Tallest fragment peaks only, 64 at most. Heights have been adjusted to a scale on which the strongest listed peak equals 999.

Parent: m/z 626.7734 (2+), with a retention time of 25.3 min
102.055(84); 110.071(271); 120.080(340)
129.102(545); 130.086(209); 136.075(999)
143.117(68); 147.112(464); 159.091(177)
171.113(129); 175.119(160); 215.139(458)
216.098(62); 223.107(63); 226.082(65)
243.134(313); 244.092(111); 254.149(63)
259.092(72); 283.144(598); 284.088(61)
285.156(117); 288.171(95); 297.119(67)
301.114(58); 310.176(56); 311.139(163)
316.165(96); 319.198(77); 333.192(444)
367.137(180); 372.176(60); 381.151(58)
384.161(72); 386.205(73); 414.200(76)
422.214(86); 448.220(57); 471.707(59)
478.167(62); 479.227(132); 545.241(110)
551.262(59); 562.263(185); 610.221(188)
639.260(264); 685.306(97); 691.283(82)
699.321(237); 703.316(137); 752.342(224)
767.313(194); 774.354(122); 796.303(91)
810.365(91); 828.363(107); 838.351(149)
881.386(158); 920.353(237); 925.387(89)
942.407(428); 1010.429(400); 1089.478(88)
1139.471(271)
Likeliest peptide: YFNEHNDWK, probability 0.99
Chemical formula: C58H73N15O17 | Error: +1.1 ppm | Bond coverage: 8 of 8 | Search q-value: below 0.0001 | Neutral mass: 1251.532 Da | Order taken from the database: none
Fragment ions:
102.055(84) [immonium E]; 110.071(271) [immonium H]; 120.080(340) [immonium F]
129.102(545) [y1-H2O]; 130.086(209) [y1-NH3]; 136.075(999) [immonium Y]
143.117(68) [none]; 147.112(464) [y1]; 159.091(177) [immonium W]
171.113(129) [none]; 175.119(160) [none]; 215.139(458) [none]
216.098(62) [internal-NE-CO]; 223.107(63) [none]; 226.082(65) [internal-NE-H2O]
243.134(313) [none]; 244.092(111) [internal-NE]; 254.149(63) [none]
259.092(72) [none]; 283.144(598) [a2]; 284.088(61) [none]
285.156(117) [none]; 288.171(95) [none]; 297.119(67) [none]
301.114(58) [none]; 310.176(56) [none]; 311.139(163) [b2]
316.165(96) [y2-NH3]; 319.198(77) [none]; 333.192(444) [y2]
367.137(180) [internal-HND]; 372.176(60) [none]; 381.151(58) [internal-NEH]
384.161(72) [none]; 386.205(73) [none]; 414.200(76) [none]
422.214(86) [none]; 448.220(57) [y3]; 471.707(59) [y7 2+]
478.167(62) [none]; 479.227(132) [none]; 545.241(110) [y8 2+]
551.262(59) [none]; 562.263(185) [y4]; 610.221(188) [none]
639.260(264) [none]; 685.306(97) [none]; 691.283(82) [b5]
699.321(237) [y5]; 703.316(137) [none]; 752.342(224) [none]
767.313(194) [none]; 774.354(122) [none]; 796.303(91) [none]
810.365(91) [none]; 828.363(107) [y6]; 838.351(149) [none]
881.386(158) [none]; 920.353(237) [b7]; 925.387(89) [y7-NH3]
942.407(428) [y7]; 1010.429(400) [none]; 1089.478(88) [y8]
1139.471(271) [none]

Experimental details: Taxon: Prevotella intermedia ATCC 25611 = DSM 20706. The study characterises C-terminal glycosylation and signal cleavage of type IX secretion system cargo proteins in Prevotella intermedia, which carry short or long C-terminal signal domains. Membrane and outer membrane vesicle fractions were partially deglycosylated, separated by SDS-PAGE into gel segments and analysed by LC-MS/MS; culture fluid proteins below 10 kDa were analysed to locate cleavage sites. The sample: strain: ATCC 25611; medium: brain-heart infusion and tryptic soy broth with hemin, vitamin K and cysteine; time: 24 h growth. Digest: trypsin. The mass spectrometer was Orbitrap Fusion Lumos.